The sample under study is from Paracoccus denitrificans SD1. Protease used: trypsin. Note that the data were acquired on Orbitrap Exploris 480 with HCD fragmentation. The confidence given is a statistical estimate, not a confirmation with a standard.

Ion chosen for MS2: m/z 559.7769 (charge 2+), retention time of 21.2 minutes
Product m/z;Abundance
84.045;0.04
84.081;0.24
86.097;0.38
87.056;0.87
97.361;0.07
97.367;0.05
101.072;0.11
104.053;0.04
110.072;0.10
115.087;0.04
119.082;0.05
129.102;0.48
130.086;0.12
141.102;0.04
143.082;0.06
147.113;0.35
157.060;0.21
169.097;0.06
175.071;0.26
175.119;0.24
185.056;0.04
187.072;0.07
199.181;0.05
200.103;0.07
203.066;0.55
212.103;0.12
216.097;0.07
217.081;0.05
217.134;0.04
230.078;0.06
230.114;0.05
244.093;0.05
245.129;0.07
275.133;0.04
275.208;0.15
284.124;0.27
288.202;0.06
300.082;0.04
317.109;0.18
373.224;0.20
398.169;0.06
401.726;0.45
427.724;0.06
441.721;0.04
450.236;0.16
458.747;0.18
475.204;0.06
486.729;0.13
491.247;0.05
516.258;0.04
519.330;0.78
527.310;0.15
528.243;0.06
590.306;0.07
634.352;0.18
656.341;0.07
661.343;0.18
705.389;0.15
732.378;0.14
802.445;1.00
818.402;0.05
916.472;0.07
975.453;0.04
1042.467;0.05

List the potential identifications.
SDNPADPFKK, probability 99%

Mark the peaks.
{"y7": 802.445, "immonium N": 87.056, "y4": 519.330, "b2": 203.066, "y1-H2O": 129.102, "y7++": 401.726, "y1": 147.113, "int. PAD": 284.124, "a2": 175.071, "immonium K-NH3": 84.081, "int. PFK": 373.224, "y8++": 458.747, "b3": 317.109, "y5": 634.352, "y8-NH3++": 450.236, "y6": 705.389, "y2": 275.208, "b9++": 486.729, "int. NP": 212.103, "y1-NH3": 130.086, "int. AD": 187.072, "int. PF": 245.129, "y8": 916.472, "int. PADPFK": 656.341, "int. DNPA": 398.169, "int. PA": 169.097, "int. DN": 230.078, "y9++": 516.258, "int. PA-CO": 141.102, "b2-H2O": 185.056, "b3-NH3": 300.082, "int. PF-CO": 217.134}
Probably mixed in: AADQAAVNAMR, 2+, precursor 559.27. Ions: b2 143.082, y1 175.119, b6 528.243, y5 590.306, y6 661.343, y7 732.378